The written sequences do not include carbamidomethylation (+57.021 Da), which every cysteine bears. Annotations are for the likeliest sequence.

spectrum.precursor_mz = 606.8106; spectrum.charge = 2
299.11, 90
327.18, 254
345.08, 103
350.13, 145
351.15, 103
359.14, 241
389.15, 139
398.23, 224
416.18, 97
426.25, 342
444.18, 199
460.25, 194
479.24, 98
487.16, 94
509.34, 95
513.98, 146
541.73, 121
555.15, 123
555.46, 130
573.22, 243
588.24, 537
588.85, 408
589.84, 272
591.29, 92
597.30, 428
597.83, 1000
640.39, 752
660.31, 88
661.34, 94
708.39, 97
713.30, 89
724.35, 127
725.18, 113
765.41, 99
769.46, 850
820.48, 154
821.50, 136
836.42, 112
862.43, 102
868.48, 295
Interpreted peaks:
y_3 +SPR	359.14
y_6 +PLA	640.39
y_7 +E	769.46
y_8 +V	868.48
y_10++ +SA	513.98
b_4	345.08
b_5 +V	444.18
b_6 +E	573.22
b_4-H2O	327.18
b_5-H2O	426.25
b_6-H2O	555.15
b_8-H2O	765.41
b_9-H2O	836.42
a_5	416.18
precursor-H2O++	597.83
First choice: EGSAVEPLASPR - 90%
Modifications: none
Calculated monoisotopic mass: 1211.6146 Da
Intensity explained: 54%
Backbone bonds with an ion: 5 of 11
Protein match: Acetyl-CoA carboxylase (AB1Y20_000719, A0AB34K683)
Protein's organism: Prymnesium parvum
Order taken from the database: E1-G2, S3-A4, P7-A9, S10-R12

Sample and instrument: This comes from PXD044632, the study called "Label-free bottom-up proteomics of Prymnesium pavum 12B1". Sampled organism(s): Prymnesium parvum. Sample details: strain: 12B1; material: lyophilized cell pellet; extract: tryptic peptides (urea/SDS lysate). enzyme=trypsin. Which instrument and fragmentation? Orbitrap Fusion and CID. Fragment tolerance: 0.5 m/z.